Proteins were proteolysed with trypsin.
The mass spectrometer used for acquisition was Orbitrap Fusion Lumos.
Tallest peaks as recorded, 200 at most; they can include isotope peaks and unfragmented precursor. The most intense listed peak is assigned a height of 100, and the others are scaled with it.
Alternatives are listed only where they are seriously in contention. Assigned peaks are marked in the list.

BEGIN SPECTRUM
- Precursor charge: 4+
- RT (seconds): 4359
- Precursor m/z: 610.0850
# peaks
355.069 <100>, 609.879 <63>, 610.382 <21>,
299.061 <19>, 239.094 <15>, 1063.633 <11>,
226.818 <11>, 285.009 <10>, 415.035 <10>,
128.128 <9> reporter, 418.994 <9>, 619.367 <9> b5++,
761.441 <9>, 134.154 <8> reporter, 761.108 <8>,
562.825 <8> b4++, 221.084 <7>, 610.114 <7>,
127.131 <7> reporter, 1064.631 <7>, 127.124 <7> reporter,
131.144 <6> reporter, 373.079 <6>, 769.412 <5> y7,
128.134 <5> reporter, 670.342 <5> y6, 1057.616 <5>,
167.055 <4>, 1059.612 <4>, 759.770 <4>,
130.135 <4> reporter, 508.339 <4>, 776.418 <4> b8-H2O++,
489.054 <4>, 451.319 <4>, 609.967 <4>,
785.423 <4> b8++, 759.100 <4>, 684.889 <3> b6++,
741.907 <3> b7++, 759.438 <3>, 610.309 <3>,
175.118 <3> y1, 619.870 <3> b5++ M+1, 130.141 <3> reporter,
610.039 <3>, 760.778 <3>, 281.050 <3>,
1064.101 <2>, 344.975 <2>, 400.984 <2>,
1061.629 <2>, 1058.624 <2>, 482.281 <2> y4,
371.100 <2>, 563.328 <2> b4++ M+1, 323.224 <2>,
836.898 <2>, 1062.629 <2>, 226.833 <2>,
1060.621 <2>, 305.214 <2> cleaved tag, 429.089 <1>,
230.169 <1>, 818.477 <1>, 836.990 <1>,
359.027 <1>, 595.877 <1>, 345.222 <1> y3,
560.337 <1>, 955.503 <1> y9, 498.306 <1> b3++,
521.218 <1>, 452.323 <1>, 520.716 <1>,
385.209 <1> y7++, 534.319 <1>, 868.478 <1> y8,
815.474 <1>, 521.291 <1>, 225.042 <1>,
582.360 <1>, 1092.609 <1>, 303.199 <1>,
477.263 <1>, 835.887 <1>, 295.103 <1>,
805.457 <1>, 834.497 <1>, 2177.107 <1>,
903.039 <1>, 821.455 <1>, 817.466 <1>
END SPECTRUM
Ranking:
1. [+304.2071]-EK[+304.2071]EEIMNSVVGMHLGR (0.99)
Elemental formula: C92[13C]14H179N25[15N]4O31S2
Calculated mass: 2436.3114 Da
Share of listed intensity explained: 20%
Cleavages seen: 11 of 15
From protein: Cation efflux system protein, AcrB/AcrD/AcrF family protein (Bd2226, Q6ML00)
Residues: 208-223
Organism: Bdellovibrio bacteriovorus
Observed mass: 2436.311 Da